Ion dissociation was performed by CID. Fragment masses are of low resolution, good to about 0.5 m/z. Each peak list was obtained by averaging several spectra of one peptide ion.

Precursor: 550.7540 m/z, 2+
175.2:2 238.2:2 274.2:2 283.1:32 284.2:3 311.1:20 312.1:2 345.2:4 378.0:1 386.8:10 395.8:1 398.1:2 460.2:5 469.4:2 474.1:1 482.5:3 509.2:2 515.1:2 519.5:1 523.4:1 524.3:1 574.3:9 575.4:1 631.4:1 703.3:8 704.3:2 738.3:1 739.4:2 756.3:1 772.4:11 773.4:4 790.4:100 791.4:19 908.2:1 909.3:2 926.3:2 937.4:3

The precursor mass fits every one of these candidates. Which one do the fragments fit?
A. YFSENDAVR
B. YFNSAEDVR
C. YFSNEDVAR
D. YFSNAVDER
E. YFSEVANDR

Option A, YFSENDAVR. Count of matched b and y ions: 14 for A, 8 for B, 12 for C, 9 for D and 11 for E.

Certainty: 0.99
Peak assignments:
y7 790.4
a2 283.1
b2 311.1
y7 M+1 791.4
y7-H2O 772.4
y7-H2O^2 386.8
y5 574.3
y6 703.3
y4 460.2
y3 345.2
y8 937.4
b3 398.1
b4-H2O 509.2
y1 175.2
y8^2 469.4
y6 M+1 704.3
y2 274.2
y5 M+1 575.4